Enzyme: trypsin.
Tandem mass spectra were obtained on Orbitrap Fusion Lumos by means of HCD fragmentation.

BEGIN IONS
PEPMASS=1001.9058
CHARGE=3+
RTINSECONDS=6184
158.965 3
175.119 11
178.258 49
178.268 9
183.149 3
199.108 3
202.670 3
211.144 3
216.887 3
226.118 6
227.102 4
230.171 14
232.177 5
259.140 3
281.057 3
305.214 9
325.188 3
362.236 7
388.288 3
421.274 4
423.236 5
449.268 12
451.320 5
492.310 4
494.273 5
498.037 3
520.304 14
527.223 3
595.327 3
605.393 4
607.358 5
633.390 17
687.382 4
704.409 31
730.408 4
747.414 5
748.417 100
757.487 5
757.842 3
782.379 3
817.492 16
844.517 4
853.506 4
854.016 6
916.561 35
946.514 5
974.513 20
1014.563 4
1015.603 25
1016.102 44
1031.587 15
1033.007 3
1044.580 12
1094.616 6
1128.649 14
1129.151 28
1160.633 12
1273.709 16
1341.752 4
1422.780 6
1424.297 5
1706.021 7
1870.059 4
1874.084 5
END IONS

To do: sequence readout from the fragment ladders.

Precursor at m/z 1001.9058 and 3+, hence neutral mass 3002.696 Da.

y ladder (C-terminus first), start = water + proton (19.018):
y1 175.119: +156.101 = R
y3 423.236: +248.117 = a gap that could be F + T
y4 494.273: +71.037 = A
y5 607.358: +113.085 = L/I
y6 704.409: +97.051 = P
y7 817.492: +113.083 = L/I
y8 916.561: +99.069 = V
y9 1031.587: +115.026 = D
y10 1160.633: +129.046 = E
y11 1273.709: +113.076 = L/I
y12 1706.021: +432.312 = K(+304.21)
What remains between the final y ion and the whole peptide (MH+)? 1297.68 = a gap of unknown composition

b ions: N-terminus first, starting mass one proton (1.007):
b1 362.236: +361.229 = G with the terminal +304.21
b2 449.268: +87.032 = S
b3 520.304: +71.036 = A
b4 633.390: +113.086 = L/I
b5 748.417: +115.027 = D
b7 974.513: +226.096 = a gap that could be E + P

Joining the ladders at b 974.513 and y 1706.021: 324.18 = a gap of unknown composition

That gives (tmtpro)-GSALD{226.096}{324.18}K(tmtpro)LEDVLPLA{248.117}R; these steps do not settle the rest. Leu and Ile weigh the same, so both are written L.

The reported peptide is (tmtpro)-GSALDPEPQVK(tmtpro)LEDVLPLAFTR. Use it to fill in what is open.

226.096 = PE (calculated 226.095)
324.18 = PQV (calculated 324.180)
248.117 = FT (calculated 248.116)
Peptide mass: 3002.694 Da (calculated).

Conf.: 0.99
Interpreted peaks:
m/z 175.119: y1
m/z 423.236: y3
m/z 494.273: y4
m/z 607.358: y5
m/z 704.409: y6
m/z 817.492: y7
m/z 916.561: y8
m/z 1031.587: y9
m/z 1160.633: y10
m/z 1273.709: y11
m/z 1706.021: y12
m/z 853.506: y12++
m/z 1015.603: y15++
m/z 1128.649: y17++
m/z 362.236: b1
m/z 449.268: b2
m/z 520.304: b3
m/z 633.390: b4
m/z 748.417: b5
m/z 974.513: b7
m/z 1044.580: b14++
m/z 259.140: y2-NH3
m/z 687.382: y6-NH3
m/z 1014.563: y9-NH3
m/z 730.408: b5-H2O
m/z 421.274: a2
m/z 492.310: a3
m/z 605.393: a4
m/z 946.514: a7
m/z 183.149: LP-CO internal
m/z 199.108: PE-CO internal
m/z 211.144: LP internal
m/z 226.118: PQ internal
m/z 227.102: PE internal
m/z 325.188: PQV internal
m/z 757.487: PQVK(tmtpro) internal
m/z 305.214: whole tag
m/z 1016.102: y15++ iso1
m/z 1129.151: y17++ iso1